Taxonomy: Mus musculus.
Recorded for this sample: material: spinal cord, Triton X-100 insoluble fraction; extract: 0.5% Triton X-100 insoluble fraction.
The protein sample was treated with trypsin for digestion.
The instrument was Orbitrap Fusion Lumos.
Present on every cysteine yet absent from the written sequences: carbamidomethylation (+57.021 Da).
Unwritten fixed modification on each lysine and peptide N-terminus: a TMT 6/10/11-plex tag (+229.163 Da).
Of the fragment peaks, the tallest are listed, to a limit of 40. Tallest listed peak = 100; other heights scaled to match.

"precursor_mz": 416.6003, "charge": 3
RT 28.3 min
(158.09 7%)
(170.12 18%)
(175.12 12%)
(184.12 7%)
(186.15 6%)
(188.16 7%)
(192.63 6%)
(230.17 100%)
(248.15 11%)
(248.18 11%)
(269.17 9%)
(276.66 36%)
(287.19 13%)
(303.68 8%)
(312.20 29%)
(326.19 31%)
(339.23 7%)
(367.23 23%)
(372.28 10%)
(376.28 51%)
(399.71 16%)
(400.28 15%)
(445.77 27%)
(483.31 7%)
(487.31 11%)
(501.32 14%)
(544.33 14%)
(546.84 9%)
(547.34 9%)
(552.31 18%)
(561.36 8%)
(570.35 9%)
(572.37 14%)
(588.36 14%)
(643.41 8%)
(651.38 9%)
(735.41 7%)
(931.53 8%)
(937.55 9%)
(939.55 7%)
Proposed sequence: GLTSAGRK (prob. 99%)
Protein match: Large ribosomal subunit protein eL15 (Rpl15, Q9CZM2)
Location: 163-170
Organism: Mus musculus
Fragment matches: cleaved tag (230.17) | b1+ (287.19) | a2+ (372.28) | y1+ (376.28) | b2+ (400.28) | b3-H2O+ (483.31) | b3+ (501.32) | b4-H2O+ (570.35) | y3-NH3+ (572.37) | b4+ (588.36) | y4-NH3+ (643.41)